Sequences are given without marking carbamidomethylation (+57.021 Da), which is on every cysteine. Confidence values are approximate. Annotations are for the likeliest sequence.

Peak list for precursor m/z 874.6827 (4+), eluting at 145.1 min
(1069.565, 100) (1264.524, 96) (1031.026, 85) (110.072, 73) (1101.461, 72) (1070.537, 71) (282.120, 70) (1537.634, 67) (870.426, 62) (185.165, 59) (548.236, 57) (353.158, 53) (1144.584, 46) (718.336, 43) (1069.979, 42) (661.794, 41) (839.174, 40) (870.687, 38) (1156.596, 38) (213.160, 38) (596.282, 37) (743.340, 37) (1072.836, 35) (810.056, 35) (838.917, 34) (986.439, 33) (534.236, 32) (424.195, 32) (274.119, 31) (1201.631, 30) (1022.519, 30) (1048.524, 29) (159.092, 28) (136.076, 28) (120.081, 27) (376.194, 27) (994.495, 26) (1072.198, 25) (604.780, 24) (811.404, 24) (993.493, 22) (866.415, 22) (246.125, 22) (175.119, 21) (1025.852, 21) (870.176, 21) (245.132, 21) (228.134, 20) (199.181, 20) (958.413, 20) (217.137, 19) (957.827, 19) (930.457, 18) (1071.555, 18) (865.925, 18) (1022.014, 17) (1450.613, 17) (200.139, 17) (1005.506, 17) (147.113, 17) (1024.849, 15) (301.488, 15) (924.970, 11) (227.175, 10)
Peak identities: 175.119 -> y1 +R, 1069.565 -> y11, 1156.596 -> y12 +S, 924.970 -> y18²⁺, 1031.026 -> y20²⁺ +PD, 1144.584 -> y22²⁺ +NL, 1024.849 -> y30³⁺, 1048.524 -> y31³⁺ +A, 1072.198 -> y32³⁺ +A, 282.120 -> b3 +SGH, 353.158 -> b4 +A, 424.195 -> b5 +A, 958.413 -> b11, 548.236 -> b12²⁺ +H, 604.780 -> b13²⁺ +I, 661.794 -> b14²⁺ +N, 718.336 -> b15²⁺ +L, 930.457 -> b19²⁺, 994.495 -> b20²⁺ +Q, 1022.014 -> y20-H2O²⁺, 1022.519 -> y20-NH3²⁺, 870.176 -> precursor-H2O⁴⁺, 870.426 -> precursor-NH3⁴⁺, 185.165 -> LV-CO internal, 200.139 -> IN-CO internal, 213.160 -> LV internal, 228.134 -> IN internal, 110.072 -> immonium H, 120.081 -> immonium F
Matches:
1) SGHAASN(deam)GFAGHINLPDLVQQSHSPAGTPTEALGR (confidence 80%)

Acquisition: Conditions of this sample: organism: Gallus gallus; fraction: high-pH fraction 7. The sample was digested using trypsin. Spectra were recorded on Q Exactive using HCD fragmentation.